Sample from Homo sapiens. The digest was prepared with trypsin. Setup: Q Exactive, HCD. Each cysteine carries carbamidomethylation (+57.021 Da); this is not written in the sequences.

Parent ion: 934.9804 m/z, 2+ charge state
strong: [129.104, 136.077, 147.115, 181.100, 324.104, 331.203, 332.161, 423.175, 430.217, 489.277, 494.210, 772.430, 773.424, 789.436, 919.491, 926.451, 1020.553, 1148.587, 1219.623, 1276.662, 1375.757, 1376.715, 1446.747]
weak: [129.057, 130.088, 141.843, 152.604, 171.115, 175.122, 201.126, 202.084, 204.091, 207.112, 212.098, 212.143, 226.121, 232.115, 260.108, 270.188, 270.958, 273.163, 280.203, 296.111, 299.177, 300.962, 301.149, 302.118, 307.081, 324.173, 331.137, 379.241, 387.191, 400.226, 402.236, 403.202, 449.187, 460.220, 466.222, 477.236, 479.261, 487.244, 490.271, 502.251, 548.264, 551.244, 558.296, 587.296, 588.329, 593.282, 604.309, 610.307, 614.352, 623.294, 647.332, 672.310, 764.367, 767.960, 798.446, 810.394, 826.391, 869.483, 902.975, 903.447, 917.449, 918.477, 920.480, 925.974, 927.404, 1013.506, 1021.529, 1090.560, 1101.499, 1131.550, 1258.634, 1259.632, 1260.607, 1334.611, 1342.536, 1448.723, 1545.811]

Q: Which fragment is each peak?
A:
ion	m/z
y1-H2O	129.104
y1-NH3	130.088
immonium Y	136.077
y1	147.115
int VA	171.115
int CV-CO	232.115
int CV	260.108
a2	296.111
b2	324.104
y3	331.203
int FPS	332.161
y4	402.236
b3	423.175
int CVAV	430.217
y5	489.277
b4	494.210
y10-NH3^2+	502.251
y6	588.329
b5	593.282
y8	772.430
y16^2+	773.424
y9	919.491
parent-H2O^2+	925.974
parent-NH3^2+	926.451
y10	1020.553
y11-NH3	1131.550
y11	1148.587
y12	1219.623
y13-H2O	1258.634
y13-NH3	1259.632
y13	1276.662
y14	1375.757
y15	1446.747
y16	1545.811

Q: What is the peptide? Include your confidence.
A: YCVAVGAQTFPSVSAPSK
ID confidence: firm, 99%

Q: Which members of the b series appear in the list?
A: b2, b3, b4 and b5.